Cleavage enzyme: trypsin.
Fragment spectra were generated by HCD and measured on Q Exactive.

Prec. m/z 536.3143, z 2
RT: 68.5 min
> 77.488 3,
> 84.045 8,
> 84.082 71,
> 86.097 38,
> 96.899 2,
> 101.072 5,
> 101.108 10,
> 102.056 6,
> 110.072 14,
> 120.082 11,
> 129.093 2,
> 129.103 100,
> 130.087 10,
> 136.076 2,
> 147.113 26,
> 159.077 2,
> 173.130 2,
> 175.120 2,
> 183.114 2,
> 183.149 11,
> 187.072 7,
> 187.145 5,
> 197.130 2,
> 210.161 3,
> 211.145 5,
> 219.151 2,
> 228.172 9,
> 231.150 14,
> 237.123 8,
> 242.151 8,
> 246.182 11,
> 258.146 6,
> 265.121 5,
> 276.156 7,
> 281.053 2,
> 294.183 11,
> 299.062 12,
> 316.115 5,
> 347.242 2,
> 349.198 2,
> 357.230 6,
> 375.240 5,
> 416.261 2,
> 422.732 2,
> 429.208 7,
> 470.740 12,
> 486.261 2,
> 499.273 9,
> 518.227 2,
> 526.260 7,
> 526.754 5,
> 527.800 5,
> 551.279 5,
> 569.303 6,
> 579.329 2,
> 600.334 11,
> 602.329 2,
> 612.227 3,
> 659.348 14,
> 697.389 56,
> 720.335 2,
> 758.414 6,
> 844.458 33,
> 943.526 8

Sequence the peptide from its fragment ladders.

With a charge of 2+, the precursor at m/z 536.3143 amounts to 1070.614 Da as a neutral molecule.

Beginning at water plus a proton (19.018), read the y ions from the C-terminus:
y1 147.113: +128.095 = K
y2 276.156: +129.043 = E
y? 600.334: +324.178 = residues not identified by this step
y? 697.389: +97.055 = P
y? 844.458: +147.069 = F
y? 943.526: +99.068 = V
What remains between the final y ion and the whole peptide (MH+)? 128.10 = K

b series, read from the N-terminus, starting from a proton (1.007):
b2 228.172: +227.165 = tentatively K + V, order unknown
b3 375.240: +147.068 = F

That gives KVFP<gap 324.178>EK; these steps do not settle the rest.

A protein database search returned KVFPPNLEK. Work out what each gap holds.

324.178 = PNL (calculated 324.180)
Peptide mass: 1070.612 Da (calculated).

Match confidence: 99%
Assigned peaks: y1 (147.113); y2 (276.156); y5 (600.334); y6 (697.389); y6++ (349.198); y7 (844.458); y7++ (422.732); y8 (943.526); b2 (228.172); b3 (375.240); y1-H2O (129.103); y1-NH3 (130.087); y2-H2O (258.146); y4-NH3 (486.261); b2-H2O (210.161); b2-NH3 (211.145); b3-H2O (357.230); a1 (101.108); a3 (347.242); p-NH3++ (527.800); int(PPNLE) (551.279); imm. E-H2O (84.045); imm. K-NH3 (84.082); imm. L/I (86.097); imm. E (102.056); imm. F (120.082)